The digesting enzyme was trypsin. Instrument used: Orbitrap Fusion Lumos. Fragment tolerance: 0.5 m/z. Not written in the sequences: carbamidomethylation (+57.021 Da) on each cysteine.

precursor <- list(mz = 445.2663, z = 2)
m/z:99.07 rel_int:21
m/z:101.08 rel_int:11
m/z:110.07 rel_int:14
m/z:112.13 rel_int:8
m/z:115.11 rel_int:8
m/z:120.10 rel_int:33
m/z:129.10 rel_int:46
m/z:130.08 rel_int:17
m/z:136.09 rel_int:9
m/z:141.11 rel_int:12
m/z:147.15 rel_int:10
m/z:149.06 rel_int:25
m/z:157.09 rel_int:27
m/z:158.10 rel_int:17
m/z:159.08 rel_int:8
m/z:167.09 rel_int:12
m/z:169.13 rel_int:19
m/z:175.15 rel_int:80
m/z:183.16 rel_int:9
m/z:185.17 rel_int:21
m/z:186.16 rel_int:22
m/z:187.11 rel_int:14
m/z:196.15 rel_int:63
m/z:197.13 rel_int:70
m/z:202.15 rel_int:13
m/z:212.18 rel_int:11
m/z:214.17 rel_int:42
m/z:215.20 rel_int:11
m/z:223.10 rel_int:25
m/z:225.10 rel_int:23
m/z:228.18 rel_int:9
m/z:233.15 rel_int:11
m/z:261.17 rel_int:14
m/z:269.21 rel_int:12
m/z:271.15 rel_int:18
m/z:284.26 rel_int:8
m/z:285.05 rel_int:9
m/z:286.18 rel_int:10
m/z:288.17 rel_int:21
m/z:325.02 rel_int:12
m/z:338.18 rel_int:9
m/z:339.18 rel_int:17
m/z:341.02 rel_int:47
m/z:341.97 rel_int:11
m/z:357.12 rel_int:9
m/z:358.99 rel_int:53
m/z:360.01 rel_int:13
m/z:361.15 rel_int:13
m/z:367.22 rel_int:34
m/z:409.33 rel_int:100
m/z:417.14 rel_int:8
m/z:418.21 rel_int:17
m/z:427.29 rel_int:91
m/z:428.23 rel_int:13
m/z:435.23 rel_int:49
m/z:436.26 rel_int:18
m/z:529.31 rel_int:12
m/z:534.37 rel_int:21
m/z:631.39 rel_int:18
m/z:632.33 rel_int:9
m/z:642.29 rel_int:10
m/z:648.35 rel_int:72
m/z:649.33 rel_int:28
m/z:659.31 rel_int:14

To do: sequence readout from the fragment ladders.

The precursor is at m/z 445.2663, its charge is 2+, and its neutral mass is 888.518 Da.

y fragments, read from the C-terminus, starting with one water and one proton (19.018):
y1 175.15: +156.13 = R
y2 288.17: +113.02 = L/I
y3 435.23: +147.06 = F
y4 534.37: +99.14 = V
y5 648.35: +113.98 = N
From the last y ion to the whole peptide (MH+): 241.18 = a gap consistent with K/Q + L/I

Combined: (241.18 Da)NVFLR. These steps give only the mass of each gap. Each L may be isoleucine.

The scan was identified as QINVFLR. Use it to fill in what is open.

The gap of 241.18 is QI, calculated 241.143.
Calculated mass 888.518 Da; observed 888.518 Da.

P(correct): 0.99
Matched peaks:
175.15 y1
648.35 y5
435.23 y3
214.17 a2
120.10 imm F
649.33 y5 isotope
157.09 y1-H2O
225.10 b2-NH3
288.17 y2
534.37 y4
271.15 y2-NH3
339.18 b3-NH3
418.21 y3-NH3
101.08 a1
338.18 b3-H2O